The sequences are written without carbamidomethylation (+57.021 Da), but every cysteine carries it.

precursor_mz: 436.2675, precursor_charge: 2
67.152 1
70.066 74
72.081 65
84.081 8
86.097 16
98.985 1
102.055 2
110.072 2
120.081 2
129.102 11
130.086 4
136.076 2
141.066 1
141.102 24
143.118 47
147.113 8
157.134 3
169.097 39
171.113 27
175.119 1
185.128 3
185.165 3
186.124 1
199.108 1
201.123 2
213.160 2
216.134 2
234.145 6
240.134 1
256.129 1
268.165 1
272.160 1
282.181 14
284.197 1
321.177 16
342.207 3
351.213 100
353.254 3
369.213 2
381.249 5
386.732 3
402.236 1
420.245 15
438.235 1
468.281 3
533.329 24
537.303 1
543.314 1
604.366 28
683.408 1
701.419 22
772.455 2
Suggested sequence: VAPAIVSSK (confidence 99%)
Modifications: none | Chemical formula: C39H70N10O12 | Monoisotopic mass: 870.5175 Da | Precursor error: +3.4 ppm | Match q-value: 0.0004 | Observed mass: 870.520 Da
Peak identities: [(351.213, "y7^2+"), (70.066, "immonium P"), (72.081, "immonium V"), (143.118, "a2"), (169.097, "int(AP)"), (604.366, "y6"), (171.113, "b2"), (141.102, "int(AP-CO)"), (533.329, "y5"), (701.419, "y7"), (321.177, "y3"), (86.097, "immonium L/I"), (420.245, "y4"), (282.181, "int(PAI)"), (129.102, "y1-H2O"), (84.081, "immonium K-NH3"), (147.113, "y1"), (234.145, "y2"), (381.249, "int(PAIV)"), (130.086, "y1-NH3"), (185.165, "int(IV-CO)"), (342.207, "y7-H2O^2+"), (157.134, "int(AI-CO)"), (386.732, "y8^2+"), (468.281, "int(PAIVS)"), (185.128, "int(AI)"), (216.134, "y2-H2O"), (213.160, "int(IV)"), (772.455, "y8"), (268.165, "b3"), (402.236, "y4-H2O"), (240.134, "int(APA)"), (284.197, "int(AIV)"), (683.408, "y7-H2O")]

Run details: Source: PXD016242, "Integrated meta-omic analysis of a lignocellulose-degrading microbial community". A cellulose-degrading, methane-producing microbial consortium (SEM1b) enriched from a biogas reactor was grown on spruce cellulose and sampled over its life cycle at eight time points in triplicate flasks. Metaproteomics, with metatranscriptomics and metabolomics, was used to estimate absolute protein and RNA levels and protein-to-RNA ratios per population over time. Conditions of this sample: organism: SEM1b microbial consortium (Ruminiclostridium thermocellum, Coprothermobacter proteolyticus, Methanothermobacter thermautotrophicus and others); material: cells from culture; medium: spruce cellulose medium; time: 38 h. Proteolytic enzyme: trypsin. Instrument: Q Exactive (fragmentation by HCD).